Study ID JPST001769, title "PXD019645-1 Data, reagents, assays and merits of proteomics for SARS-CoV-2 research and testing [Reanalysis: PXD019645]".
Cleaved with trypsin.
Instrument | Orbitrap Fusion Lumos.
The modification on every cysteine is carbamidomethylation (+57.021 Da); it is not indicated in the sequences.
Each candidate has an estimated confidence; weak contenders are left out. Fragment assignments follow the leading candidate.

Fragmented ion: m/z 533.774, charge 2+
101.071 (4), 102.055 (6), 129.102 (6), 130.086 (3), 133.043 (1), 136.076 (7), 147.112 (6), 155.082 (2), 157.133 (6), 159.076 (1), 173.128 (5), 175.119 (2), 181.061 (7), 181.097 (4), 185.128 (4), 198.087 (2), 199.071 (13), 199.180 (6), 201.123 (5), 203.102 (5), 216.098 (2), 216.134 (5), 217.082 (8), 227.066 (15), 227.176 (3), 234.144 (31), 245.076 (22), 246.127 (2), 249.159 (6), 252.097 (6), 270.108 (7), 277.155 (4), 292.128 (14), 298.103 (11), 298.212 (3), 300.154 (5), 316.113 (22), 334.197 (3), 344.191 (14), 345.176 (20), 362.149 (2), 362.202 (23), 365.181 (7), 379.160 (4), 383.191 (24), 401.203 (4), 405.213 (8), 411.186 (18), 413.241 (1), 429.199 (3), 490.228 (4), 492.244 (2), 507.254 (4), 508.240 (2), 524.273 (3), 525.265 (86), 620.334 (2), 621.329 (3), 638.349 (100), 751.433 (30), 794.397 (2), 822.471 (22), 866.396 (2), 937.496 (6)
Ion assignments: 147.112 is y1+ | 234.144 is y2+ | 362.202 is y3+ | 525.265 is y4+ | 638.349 is y5+ | 751.433 is y6+ | 822.471 is y7+ | 937.496 is y8+ | 245.076 is b2+ | 316.113 is b3+ | 429.199 is b4+ | 129.102 is y1-H2O+ | 130.086 is y1-NH3+ | 216.134 is y2-H2O+ | 344.191 is y3-H2O+ | 345.176 is y3-NH3+ | 507.254 is y4-H2O+ | 508.240 is y4-NH3+ | 620.334 is y5-H2O+ | 621.329 is y5-NH3+ | 227.066 is b2-H2O+ | 298.103 is b3-H2O+ | 411.186 is b4-H2O+ | 524.273 is b5-H2O+ | 102.055 is a1+ | 217.082 is a2+ | 401.203 is a4+ | 157.133 is internal AL-CO | 185.128 is internal AL | 198.087 is internal QS-H2O | 199.180 is internal LL-CO | 216.098 is internal QS | 227.176 is internal LL | 249.159 is internal LY-CO | 277.155 is internal LY | 292.128 is internal YQ | 298.212 is internal ALL | 300.154 is internal DAL | 379.160 is internal YQS | 405.213 is internal LYQ | 413.241 is internal DALL | 492.244 is internal LYQS | 101.071 is imm(Q) | 136.076 is imm(Y)
Top candidate: EDALLYQSK 99%
Calculated monoisotopic mass: 1065.5342 Da; Bonds covered: 8 of 8; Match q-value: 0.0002; Order not fixed by the main ion series: none